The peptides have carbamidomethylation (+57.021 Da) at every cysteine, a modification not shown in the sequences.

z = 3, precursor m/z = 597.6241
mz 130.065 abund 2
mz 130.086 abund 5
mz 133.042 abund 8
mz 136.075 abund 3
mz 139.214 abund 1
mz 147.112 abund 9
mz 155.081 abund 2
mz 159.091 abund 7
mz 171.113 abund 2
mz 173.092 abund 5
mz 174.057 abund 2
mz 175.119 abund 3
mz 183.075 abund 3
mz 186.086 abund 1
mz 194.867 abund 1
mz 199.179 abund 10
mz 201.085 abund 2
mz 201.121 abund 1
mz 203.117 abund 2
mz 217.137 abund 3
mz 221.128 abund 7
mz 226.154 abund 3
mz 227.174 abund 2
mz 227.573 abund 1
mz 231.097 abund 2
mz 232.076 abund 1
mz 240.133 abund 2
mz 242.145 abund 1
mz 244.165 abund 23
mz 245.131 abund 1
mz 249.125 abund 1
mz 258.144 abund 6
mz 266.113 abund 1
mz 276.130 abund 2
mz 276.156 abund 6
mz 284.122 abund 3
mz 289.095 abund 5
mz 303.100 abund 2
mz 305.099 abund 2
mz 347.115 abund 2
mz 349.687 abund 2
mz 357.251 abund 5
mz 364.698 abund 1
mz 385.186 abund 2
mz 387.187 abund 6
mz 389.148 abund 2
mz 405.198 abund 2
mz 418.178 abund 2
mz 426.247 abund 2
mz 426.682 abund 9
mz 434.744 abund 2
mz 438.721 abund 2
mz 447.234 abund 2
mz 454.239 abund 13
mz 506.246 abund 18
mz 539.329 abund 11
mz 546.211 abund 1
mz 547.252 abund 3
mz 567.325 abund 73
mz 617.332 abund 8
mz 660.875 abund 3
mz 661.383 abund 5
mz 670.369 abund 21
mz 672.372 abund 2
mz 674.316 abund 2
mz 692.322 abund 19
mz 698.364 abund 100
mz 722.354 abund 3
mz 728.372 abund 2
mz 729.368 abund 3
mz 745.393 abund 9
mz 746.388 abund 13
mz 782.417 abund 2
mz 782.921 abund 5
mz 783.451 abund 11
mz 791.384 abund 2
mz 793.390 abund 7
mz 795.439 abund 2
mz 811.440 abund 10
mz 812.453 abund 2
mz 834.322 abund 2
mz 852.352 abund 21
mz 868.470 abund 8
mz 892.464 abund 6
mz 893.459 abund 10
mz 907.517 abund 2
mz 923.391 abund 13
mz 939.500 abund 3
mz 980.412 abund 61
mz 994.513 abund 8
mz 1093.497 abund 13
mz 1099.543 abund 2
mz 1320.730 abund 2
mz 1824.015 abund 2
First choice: REPALMIGACWTEEK (confidence 99%)
Modifications: only the fixed ones
Molecular formula: C77H123N21O24S2
Intensity explained: 70%
Cleavages seen: 11 of 14
Protein match: Calsyntenin-3 (CLSTN3, Q9BQT9)
Protein's organism: Homo sapiens
Observed mass: 1789.850 Da
Interpreted peaks: 130.086 y1-NH3 | 133.042 immonium C(cam) | 147.112 y1 | 159.091 immonium W | 171.113 int(IG) | 217.137 int(LM-CO) | 231.097 int(TE) | 232.076 int(AC) | 245.131 int(LM) | 258.144 y2-H2O | 276.156 y2 | 289.095 int(GAC) | 347.115 int(CW) | 349.687 b6^2 | 387.187 y3-H2O | 405.198 y3 | 426.247 a4 | 426.682 y6^2 | 434.744 b8^2 | 454.239 b4 | 506.246 y4 | 539.329 a5 | 547.252 y9^2 | 567.325 b5 | 670.369 a6 | 674.316 y5-H2O | 692.322 y5 | 698.364 b6 | 783.451 a7 | 811.440 b7 | 852.352 y6 | 868.470 b8 | 923.391 y7 | 939.500 b9 | 980.412 y8 | 1093.497 y9 | 1099.543 b10

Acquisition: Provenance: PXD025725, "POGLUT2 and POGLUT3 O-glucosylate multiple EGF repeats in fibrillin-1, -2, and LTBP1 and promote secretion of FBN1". Origin (species): Homo sapiens. Conditions of this sample: strain: HEK293T; material: recombinant protein purified from conditioned medium; genotype: wild type; protein: FBN2 C-terminal fragment. The digesting enzyme was trypsin. Fragment spectra were generated by HCD and measured on Q Exactive.